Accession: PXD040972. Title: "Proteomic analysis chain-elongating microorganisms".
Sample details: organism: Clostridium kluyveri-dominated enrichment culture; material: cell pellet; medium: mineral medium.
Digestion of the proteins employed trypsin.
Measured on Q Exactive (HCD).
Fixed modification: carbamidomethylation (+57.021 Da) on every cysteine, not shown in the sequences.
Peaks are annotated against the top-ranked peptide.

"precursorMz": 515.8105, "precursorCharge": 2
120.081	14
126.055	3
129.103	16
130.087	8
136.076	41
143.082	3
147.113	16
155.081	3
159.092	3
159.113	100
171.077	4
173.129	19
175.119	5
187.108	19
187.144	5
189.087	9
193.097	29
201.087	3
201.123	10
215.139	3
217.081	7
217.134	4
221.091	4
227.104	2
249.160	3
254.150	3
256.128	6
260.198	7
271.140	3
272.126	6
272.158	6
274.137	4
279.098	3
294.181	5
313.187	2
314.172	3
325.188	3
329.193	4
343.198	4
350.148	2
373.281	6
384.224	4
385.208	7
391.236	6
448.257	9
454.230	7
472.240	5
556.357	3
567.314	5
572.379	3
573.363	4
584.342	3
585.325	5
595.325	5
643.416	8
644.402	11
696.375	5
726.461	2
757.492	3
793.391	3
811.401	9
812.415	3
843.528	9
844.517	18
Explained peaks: 147.113 is y(1); 260.198 is y(2); 373.281 is y(3); 573.363 is y(5); 644.402 is y(6); 757.492 is y(7); 844.517 is y(8); 187.108 is b(2); 274.137 is b(3); 129.103 is y(1)-H2O; 130.087 is y(1)-NH3; 256.128 is b(3)-H2O; 159.113 is a(2); 272.126 is int(AAQ(+0.98)); 314.172 is int(AQ(+0.98)L); 343.198 is int(SLAA); 385.208 is int(LAAQ(+0.98))
Candidate sequences:
1. SVSLAAQ(+0.98)LIK	95%
Mods: deamidation on Q7; Formula: C46H83N11O15; Calculated monoisotopic mass: 1029.6070 Da; Precursor mass error: -0.5 ppm; Intensity explained: 45%; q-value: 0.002; Residues whose order the peaks leave open: S1-V2, A6-Q7